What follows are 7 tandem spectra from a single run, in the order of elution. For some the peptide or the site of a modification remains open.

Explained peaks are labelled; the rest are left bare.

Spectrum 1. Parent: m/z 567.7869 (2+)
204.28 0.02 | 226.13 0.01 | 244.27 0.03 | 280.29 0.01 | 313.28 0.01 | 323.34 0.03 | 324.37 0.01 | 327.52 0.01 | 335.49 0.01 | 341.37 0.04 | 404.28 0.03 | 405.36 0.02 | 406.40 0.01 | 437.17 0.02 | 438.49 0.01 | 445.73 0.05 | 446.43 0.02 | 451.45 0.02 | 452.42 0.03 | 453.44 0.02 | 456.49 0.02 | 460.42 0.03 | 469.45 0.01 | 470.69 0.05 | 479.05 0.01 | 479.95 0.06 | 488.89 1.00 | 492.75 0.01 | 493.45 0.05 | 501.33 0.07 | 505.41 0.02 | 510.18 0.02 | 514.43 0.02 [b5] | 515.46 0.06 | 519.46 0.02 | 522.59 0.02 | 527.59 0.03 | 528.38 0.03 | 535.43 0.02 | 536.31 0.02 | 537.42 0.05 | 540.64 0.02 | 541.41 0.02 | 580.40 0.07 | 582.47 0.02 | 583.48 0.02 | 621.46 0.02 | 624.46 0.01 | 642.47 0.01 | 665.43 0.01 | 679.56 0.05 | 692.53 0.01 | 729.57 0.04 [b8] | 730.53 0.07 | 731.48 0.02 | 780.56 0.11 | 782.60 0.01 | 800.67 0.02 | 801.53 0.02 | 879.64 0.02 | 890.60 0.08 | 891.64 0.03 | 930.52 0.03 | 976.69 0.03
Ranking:
1. IAKNSAGSAMGK	0.55

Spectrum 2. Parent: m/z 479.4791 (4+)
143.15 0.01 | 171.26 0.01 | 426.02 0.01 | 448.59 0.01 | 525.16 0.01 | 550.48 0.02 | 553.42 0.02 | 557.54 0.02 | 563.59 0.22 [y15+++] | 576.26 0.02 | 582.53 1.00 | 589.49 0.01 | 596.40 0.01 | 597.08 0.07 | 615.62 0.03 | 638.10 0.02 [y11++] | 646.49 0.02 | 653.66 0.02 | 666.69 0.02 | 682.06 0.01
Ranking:
1. (+57.02)-AVGDKLPEC(+57.02)EAVC(+57.02)GKPK	0.15
2. AVGDKLPEC(+57.02)E(+57.02)AVC(+57.02)GKPK	0.05
3. AVGDKLPEC(+57.02)EAVC(+57.02)GK(+57.02)PK	0.05

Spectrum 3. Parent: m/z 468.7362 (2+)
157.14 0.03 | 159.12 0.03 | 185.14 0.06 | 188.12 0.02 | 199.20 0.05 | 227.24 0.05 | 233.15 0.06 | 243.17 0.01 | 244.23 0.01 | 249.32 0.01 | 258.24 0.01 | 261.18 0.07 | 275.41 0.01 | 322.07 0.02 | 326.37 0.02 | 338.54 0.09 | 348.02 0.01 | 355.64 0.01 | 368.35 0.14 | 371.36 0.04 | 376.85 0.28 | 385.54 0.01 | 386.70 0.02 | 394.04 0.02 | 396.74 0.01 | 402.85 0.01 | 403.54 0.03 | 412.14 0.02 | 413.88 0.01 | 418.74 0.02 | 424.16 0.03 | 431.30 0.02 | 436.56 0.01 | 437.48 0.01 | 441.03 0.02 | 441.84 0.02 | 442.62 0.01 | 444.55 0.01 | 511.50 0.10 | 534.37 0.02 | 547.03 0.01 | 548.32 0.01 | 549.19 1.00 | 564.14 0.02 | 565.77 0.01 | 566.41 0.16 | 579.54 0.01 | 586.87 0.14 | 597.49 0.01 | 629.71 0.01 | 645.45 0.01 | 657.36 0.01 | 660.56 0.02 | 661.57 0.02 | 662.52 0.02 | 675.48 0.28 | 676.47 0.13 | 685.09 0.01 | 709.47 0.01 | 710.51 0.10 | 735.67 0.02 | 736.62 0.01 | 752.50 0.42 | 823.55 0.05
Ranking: no confident match

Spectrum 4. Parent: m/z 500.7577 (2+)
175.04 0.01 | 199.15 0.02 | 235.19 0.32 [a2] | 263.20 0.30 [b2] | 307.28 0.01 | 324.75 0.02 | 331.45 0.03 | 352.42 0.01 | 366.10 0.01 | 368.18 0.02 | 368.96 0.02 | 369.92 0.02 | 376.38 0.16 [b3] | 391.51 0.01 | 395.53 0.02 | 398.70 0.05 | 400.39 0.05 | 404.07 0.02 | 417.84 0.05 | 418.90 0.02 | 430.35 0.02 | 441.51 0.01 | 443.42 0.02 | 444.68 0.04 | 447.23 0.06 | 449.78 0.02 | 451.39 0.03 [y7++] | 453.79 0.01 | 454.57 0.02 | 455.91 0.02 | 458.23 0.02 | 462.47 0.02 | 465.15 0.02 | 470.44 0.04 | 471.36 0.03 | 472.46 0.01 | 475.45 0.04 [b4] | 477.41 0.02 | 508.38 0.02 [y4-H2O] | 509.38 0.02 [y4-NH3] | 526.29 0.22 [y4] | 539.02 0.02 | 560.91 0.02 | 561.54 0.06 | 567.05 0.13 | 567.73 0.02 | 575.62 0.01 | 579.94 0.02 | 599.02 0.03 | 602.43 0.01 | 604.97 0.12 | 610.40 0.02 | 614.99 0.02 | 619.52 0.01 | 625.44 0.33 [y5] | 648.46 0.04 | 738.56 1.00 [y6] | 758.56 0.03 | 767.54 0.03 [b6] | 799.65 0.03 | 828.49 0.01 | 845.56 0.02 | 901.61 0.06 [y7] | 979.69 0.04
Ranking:
1. VYLVYESK	0.98
Modified residues: none | Chemical formula: C48H73N9O14 | Theoretical neutral mass: 999.5277 Da | Precursor mass error: -26.8 ppm | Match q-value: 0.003 | Termini: one end was not made by the enzyme

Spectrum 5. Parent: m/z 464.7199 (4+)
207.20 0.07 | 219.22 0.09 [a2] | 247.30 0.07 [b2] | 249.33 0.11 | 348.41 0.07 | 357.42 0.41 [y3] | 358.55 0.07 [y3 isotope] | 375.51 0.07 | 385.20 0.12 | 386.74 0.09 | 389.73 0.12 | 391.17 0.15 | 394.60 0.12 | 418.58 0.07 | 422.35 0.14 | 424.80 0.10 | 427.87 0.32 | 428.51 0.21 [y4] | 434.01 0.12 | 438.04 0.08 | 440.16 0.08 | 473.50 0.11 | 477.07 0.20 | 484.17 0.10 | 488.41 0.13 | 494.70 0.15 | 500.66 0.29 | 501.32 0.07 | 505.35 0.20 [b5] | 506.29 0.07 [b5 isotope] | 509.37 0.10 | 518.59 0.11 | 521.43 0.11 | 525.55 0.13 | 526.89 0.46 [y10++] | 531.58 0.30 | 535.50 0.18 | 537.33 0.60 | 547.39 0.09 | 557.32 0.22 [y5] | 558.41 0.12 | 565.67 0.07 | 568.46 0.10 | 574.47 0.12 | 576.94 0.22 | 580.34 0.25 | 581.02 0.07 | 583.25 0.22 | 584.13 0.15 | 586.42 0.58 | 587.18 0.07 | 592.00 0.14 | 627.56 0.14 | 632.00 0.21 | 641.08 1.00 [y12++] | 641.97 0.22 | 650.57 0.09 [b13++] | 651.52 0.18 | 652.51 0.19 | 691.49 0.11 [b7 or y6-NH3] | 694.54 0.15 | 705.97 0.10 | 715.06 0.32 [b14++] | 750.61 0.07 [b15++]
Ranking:
1. VFSNGADLSGVTEEAPLK, carrying a sodium ion in place of a proton (+21.982 Da) at an undetermined site	0.40

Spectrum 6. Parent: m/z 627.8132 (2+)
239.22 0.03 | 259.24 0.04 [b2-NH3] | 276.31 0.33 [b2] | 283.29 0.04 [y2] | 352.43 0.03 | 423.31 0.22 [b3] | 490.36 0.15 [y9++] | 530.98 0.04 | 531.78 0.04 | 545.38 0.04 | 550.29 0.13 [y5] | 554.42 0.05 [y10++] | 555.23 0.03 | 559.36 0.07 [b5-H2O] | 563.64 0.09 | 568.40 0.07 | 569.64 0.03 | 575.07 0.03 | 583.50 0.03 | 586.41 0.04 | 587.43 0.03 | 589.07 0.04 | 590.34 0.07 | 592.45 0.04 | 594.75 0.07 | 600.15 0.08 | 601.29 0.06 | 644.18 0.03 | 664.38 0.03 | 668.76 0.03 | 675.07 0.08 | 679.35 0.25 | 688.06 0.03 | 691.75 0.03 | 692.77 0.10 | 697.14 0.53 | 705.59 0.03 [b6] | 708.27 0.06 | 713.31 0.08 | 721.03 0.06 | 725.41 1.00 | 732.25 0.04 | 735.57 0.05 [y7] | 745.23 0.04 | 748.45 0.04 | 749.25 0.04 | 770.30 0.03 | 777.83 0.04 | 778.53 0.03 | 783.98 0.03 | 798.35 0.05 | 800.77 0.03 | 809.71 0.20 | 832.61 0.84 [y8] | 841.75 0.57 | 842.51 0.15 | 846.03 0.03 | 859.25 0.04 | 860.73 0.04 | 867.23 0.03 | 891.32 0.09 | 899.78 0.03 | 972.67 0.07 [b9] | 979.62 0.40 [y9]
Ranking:
1. FQFPGKPGIYT	0.99
Modified residues: none | Chemical formula: C62H87N13O15 | Theoretical neutral mass: 1253.6445 Da | Precursor mass error: -26.0 ppm | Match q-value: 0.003 | Termini: one end was not made by the enzyme

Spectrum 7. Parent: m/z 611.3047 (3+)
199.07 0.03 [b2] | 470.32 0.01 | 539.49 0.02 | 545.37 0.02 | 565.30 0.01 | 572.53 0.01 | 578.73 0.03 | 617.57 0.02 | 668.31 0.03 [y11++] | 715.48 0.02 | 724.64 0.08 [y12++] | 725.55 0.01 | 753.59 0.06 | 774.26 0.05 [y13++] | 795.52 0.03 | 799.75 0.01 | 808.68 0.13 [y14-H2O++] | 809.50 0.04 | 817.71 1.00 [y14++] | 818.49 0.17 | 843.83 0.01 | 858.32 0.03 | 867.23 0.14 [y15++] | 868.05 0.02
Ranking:
1. VVSVLTVVHQDWLNGK + a potassium ion in place of a proton (+37.956 Da) (site open)	0.40

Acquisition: Sample origin: Homo sapiens. Cerebrospinal fluid from adults and adolescents with proven pneumococcal meningitis, sampled on hospital admission before antibiotics, was profiled by label-free quantitative proteomics for host and Streptococcus pneumoniae proteins. Protein levels were compared between patients who survived and those who died, and against published normal CSF proteomes. The protease used was trypsin. The peptide ions were fragmented by CID; the mass spectrometer was LTQ Orbitrap. MS2 resolution: low (0.5 m/z tolerance).